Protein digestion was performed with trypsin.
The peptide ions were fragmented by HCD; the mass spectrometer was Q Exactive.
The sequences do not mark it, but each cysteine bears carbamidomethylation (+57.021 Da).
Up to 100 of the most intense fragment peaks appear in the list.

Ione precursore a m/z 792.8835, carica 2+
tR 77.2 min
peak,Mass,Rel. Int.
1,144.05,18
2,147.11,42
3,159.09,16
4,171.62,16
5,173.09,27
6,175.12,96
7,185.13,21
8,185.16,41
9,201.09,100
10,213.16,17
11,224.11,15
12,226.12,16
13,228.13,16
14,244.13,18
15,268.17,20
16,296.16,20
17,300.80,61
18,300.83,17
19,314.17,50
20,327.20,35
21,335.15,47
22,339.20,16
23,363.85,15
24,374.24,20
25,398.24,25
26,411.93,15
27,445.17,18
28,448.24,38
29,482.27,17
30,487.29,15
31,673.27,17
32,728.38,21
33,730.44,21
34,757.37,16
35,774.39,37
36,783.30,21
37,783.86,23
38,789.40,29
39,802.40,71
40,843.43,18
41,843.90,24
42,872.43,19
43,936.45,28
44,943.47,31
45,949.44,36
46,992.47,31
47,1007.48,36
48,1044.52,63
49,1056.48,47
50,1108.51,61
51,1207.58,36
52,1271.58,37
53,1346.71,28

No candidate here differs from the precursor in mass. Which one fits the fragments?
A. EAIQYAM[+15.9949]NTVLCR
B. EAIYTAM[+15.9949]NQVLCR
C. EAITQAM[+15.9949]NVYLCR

The peptide is EAIYTAM[+15.9949]NQVLCR (B). Matches (b and y ions) = 6 for A, 10 for B and 6 for C.

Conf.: 99%
Explained peaks: 201.09 -> b2; 175.12 -> y1; 1044.52 -> y9-64; 1108.51 -> y9; 314.17 -> b3; 335.15 -> y2; 448.24 -> y3; 1271.58 -> y10; 1007.48 -> y8; 1207.58 -> y10-64; 789.40 -> y6; 936.45 -> y7; 173.09 -> a2; 296.16 -> b3-18